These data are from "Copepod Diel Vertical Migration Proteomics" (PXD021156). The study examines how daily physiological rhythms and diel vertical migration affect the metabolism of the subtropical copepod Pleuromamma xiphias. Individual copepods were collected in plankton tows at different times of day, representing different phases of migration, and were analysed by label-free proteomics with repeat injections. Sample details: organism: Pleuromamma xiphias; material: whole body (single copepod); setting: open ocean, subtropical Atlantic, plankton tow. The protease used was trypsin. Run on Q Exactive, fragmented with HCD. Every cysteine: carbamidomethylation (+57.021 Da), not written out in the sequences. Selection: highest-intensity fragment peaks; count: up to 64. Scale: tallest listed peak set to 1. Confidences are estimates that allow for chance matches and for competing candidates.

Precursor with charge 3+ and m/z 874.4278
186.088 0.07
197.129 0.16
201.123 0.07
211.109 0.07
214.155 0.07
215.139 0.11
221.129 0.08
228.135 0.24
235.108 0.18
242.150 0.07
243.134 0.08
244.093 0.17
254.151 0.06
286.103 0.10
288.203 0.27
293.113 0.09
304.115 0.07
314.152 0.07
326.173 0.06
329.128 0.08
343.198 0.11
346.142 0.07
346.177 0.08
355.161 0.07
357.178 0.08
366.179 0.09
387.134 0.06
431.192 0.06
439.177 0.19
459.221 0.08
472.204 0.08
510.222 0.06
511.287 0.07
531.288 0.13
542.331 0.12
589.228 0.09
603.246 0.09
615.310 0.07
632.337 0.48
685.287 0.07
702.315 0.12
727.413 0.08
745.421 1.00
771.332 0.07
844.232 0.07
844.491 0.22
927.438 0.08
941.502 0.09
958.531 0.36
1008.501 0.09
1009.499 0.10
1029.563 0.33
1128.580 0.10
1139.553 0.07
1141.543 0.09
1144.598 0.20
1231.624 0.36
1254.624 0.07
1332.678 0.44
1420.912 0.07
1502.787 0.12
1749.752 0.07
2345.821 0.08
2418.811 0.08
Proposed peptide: not identified
Observed mass: 2620.262 Da